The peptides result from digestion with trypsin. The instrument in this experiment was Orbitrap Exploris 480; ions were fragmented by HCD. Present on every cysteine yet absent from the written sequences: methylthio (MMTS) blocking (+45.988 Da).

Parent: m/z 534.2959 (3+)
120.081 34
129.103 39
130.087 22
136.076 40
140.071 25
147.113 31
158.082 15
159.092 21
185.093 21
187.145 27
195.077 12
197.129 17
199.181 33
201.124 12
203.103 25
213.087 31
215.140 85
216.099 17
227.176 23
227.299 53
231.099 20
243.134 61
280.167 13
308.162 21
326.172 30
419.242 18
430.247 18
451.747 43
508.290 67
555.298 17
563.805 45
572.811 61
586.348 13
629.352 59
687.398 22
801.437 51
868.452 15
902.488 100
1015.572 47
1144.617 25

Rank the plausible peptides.
ETILELTNTRPWK [firm, 99%]

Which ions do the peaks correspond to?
{"y1-H2O": 129.10, "y1-NH3": 130.09, "y1": 147.11, "imm W": 159.09, "internal-TI-CO": 187.15, "internal-TI-H2O": 197.13, "internal-IL-CO": 199.18, "a2": 203.10, "b2-H2O": 213.09, "internal-TI": 215.14, "internal-TN": 216.10, "internal-IL": 227.18, "b2": 231.10, "internal-LE": 243.13, "b3-H2O": 326.17, "y3": 430.25, "y7++": 451.75, "y8++": 508.29, "y9-H2O++": 563.81, "y9++": 572.81, "y4": 586.35, "y10++": 629.35, "y5": 687.40, "y6": 801.44, "y7": 902.49, "y8": 1015.57, "y9": 1144.62}

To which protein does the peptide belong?
Nucleolar complex-associated protein 2 (NOC2, Q9ZPV5), residues 214 to 226 (shared; other genes: 1).

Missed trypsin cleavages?
Missed sites: 0.

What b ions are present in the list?
b2.